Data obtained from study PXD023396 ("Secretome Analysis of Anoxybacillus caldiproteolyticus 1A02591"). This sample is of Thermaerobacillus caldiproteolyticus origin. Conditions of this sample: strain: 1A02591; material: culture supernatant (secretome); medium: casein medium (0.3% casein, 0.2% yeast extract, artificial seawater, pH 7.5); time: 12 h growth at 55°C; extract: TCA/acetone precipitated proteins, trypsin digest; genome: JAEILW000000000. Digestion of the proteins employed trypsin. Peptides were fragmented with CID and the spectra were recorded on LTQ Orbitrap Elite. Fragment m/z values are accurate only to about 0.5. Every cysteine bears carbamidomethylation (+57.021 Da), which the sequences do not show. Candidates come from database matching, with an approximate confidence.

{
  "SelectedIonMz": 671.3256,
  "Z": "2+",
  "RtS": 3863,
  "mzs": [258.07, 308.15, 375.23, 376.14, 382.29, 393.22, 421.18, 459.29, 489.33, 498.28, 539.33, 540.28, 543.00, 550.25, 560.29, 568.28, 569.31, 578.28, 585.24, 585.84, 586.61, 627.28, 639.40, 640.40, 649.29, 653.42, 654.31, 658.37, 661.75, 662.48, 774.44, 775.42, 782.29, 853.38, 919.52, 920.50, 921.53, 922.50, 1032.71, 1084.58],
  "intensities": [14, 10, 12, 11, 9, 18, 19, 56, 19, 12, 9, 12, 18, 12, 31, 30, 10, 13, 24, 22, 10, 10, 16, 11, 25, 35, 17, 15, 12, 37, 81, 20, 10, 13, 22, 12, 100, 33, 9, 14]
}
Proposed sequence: GEAYFVDANTVR (99%)
Molecular formula: C59H88N16O20
Calculated monoisotopic mass: 1340.6361 Da
Share of listed intensity explained: 64%
Protein match: Dihydrolipoyl dehydrogenase (HNR31_000918, A0A7W0BXL3)
Protein's organism: Thermaerobacillus caldiproteolyticus
Order not shown by the fragments: G1-E2, V6-D7, T10-R12
Peak annotations:
| m/z | ion |
|---|---|
| 258.07 | b3+ |
| 375.23 | y3+ |
| 393.22 | a4+ |
| 421.18 | b4+ |
| 489.33 | y4+ |
| 540.28 | a5+ |
| 543.00 | y9++ |
| 550.25 | b5-H2O+ |
| 560.29 | y5+ |
| 568.28 | b5+ |
| 569.31 | b5+ isotope |
| 578.28 | y10++ |
| 649.29 | b6-H2O+ |
| 658.37 | y6-NH3+ |
| 662.48 | parent-H2O++ |
| 774.44 | y7+ |
| 775.42 | y7+ isotope |
| 782.29 | b7+ |
| 853.38 | b8+ |
| 921.53 | y8+ |
| 922.50 | y8+ isotope |
| 1084.58 | y9+ |